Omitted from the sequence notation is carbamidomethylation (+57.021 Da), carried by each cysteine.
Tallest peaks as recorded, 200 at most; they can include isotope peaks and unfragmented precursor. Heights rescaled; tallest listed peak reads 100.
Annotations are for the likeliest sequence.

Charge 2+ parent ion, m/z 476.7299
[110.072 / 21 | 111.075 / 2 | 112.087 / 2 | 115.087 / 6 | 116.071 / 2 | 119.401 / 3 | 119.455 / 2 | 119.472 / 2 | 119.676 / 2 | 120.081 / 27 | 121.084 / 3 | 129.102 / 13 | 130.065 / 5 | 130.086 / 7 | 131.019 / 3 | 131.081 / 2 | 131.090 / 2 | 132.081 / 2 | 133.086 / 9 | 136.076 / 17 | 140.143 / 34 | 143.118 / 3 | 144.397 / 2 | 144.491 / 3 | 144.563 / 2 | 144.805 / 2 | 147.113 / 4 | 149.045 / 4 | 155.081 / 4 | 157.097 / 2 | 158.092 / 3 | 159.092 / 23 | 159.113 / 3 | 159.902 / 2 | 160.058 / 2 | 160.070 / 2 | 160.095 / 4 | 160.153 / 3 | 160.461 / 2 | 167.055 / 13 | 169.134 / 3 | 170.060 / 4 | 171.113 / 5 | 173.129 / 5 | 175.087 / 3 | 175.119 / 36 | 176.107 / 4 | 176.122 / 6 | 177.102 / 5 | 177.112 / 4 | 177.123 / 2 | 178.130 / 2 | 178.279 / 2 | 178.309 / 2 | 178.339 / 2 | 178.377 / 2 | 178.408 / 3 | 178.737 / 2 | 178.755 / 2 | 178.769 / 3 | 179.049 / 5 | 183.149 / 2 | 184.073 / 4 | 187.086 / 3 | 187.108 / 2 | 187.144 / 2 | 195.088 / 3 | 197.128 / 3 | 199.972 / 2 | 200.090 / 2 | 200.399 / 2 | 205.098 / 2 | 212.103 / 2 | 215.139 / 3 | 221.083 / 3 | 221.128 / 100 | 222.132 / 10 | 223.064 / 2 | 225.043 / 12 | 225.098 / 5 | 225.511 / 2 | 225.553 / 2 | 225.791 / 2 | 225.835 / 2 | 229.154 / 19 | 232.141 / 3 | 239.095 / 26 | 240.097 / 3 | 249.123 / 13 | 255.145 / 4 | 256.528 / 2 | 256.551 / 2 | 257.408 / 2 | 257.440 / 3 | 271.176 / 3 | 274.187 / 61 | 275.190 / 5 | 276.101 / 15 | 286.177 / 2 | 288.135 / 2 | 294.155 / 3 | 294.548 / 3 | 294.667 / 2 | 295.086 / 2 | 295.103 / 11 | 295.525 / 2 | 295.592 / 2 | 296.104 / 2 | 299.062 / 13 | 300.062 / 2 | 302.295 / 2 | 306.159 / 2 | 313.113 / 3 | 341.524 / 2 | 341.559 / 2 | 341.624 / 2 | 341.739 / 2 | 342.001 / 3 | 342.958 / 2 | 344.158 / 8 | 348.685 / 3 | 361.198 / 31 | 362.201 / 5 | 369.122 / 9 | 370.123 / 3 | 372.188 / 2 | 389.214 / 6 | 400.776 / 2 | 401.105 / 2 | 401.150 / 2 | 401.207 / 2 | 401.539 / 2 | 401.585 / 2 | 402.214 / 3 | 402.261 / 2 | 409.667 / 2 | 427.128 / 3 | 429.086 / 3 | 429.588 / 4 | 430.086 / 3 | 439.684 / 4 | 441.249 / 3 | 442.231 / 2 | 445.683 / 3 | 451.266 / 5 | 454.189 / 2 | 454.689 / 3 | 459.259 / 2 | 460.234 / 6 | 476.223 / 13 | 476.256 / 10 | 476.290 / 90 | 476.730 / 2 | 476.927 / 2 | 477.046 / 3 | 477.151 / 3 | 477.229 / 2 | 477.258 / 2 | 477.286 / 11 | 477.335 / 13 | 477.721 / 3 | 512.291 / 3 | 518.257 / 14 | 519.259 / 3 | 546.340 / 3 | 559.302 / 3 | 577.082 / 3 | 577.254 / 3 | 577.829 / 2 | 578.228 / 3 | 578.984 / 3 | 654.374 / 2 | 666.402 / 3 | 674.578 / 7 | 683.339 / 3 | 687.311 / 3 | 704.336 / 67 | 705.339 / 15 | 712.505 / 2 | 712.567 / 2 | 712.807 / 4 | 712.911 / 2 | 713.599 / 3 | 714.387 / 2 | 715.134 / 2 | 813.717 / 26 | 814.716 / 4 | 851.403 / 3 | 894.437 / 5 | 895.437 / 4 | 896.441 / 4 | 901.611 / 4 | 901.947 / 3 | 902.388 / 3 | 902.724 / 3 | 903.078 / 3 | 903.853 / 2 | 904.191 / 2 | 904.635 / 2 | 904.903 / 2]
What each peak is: 175.119: y1 +R, 274.187: y2 +V, 389.214: y3 +D, 518.257: y4 +E, 704.336: y5 +W, 851.403: y6 +F, 249.123: b2 +TF, 158.092: y1-NH3, 372.188: y3-NH3, 687.311: y5-NH3, 344.158: y5-NH3 2+, 221.128: a2, 476.730: precursor 2+, 578.228: internal-FWED, 112.087: R-NH3 immonium, 120.081: F immonium, 159.092: W immonium, 121.084: F immonium 13C, 176.122: y1 13C, 222.132: a2 13C, 275.190: y2 13C, 519.259: y4 13C, 705.339: y5 13C
Sequences that fit: {"TFWEDVR": 0.99}
PTMs: none
Molecular formula: C44H61N11O13
Monoisotopic mass: 951.4450 Da
Precursor mass error: +0.2 ppm
Matched intensity: 33%
Cleavages seen: 6 of 6
Source protein: Phospholipid-transporting ATPase (A0A0F7SH74)
Residues: 249-255
Organism: Phaffia rhodozyma
Observed mass: 951.445 Da

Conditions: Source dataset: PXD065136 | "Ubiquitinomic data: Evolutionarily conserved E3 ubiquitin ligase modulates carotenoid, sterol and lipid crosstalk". Origin (species): Phaffia rhodozyma. Sample conditions: strain: CBS 6938; material: cells; time: 12 h culture; extract: K-ε-GG ubiquitin remnant peptide enrichment. Enzyme: trypsin. Instrument: Q Exactive HF-X; fragmentation: HCD.